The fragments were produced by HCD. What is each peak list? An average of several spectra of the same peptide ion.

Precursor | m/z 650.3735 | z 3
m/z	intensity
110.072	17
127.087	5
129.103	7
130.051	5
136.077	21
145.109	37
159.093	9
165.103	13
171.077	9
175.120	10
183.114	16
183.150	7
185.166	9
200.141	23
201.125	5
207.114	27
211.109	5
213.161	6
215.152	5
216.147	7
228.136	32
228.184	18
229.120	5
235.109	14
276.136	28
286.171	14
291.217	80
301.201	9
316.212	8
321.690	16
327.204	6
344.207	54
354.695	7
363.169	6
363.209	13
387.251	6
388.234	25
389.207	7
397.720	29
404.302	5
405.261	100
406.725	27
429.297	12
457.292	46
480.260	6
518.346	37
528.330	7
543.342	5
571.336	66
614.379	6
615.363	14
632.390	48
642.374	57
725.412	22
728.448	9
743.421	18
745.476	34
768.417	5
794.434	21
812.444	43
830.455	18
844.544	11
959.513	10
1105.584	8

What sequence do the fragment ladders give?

A neutral mass of 1948.099 Da follows from the precursor at m/z 650.3735 with charge 3+.

The y ions, taken from the C-terminus, build up from water plus a proton (19.018):
y1 291.217: +272.199 = K(+144.10)
y2 405.261: +114.044 = N
y3 518.346: +113.085 = L/I
y4 632.390: +114.044 = N
y5 745.476: +113.086 = L/I
y6 844.544: +99.068 = V
Going from the last y ion to the whole peptide (MH+): 1104.56 = an open gap

Start at 1.007 (a proton) and follow the b series from the N-terminus:
b1 216.147: +215.140 = A with the terminal +144.10
b2 344.207: +128.060 = Q
b3 457.292: +113.085 = L/I
b4 571.336: +114.044 = N
b5 642.374: +71.038 = A
b6 743.421: +101.047 = T
b7 830.455: +87.034 = S
b9 1105.584: +275.129 = tentatively F + Q, order unknown

From these steps alone: [+144.1021]-AQLNATS{275.129}VLNLNK[+144.1021]. I and L are not distinguished.

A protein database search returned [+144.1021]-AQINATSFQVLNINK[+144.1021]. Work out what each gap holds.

FQ accounts for the 275.129 gap (calc. 275.127).
Its calculated mass is 1948.099 Da, and the precursor gives 1948.099.

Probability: 99%
Peak identities: intact tag 145.109, internal VL-CO 185.166, internal IN-CO 200.141, internal SF-CO 207.114, internal VL 213.161, b1 216.147, internal IN 228.136, internal SF 235.109, internal FQ 276.136, y1 291.217, a2 316.212, internal VLN 327.204, b2 344.207, internal SFQ 363.169, y2-H2O 387.251, y2-NH3 388.234, y2 405.261, a3 429.297, b3 457.292, y3 518.346, a4 543.342, b4 571.336, y4-H2O 614.379, y4-NH3 615.363, y4 632.390, b5 642.374, b6-H2O 725.412, y5-NH3 728.448, b6 743.421, y5 745.476, b7-H2O 812.444, b7 830.455, y6 844.544, b8-H2O 959.513, b9 1105.584